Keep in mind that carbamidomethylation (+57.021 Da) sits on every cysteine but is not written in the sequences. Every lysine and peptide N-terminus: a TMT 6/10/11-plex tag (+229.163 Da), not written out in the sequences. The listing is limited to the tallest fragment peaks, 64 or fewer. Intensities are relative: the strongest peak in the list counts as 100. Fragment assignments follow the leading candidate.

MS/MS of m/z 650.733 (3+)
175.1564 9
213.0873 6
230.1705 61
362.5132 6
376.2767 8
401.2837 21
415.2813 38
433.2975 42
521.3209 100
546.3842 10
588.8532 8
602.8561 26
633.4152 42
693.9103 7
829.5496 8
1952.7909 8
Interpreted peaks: y1 +K at 376.2767; y2 +G at 433.2975; y3 +L at 546.3842; y4 +S at 633.4152; b3 +KLE at 829.5496; b3 2+ at 415.2813; b5 2+ +PD at 521.3209; b6 2+ +Y at 602.8561; b8-H2O 2+ at 693.9103; internal-PD at 213.0873; whole tag at 230.1705
Top hit: KLEPDYISLGK (prob. 99%)
PTMs: only the fixed ones
Calculated mass: 1949.1806 Da
Intensity explained: 87%
Bonds covered: 7 of 10
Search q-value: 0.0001
Source protein: Protein disulfide-isomerase A4 (pdia4, Q1ECX9)
Taxon: Danio rerio
Residues the ladder does not order: K1-E3, P4-D5

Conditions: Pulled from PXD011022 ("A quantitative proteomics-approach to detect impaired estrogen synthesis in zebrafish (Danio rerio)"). The sample originates from Danio rerio. Sample conditions: material: liver; time: 21 days exposure. The proteins were cleaved with trypsin. Measured on Q Exactive.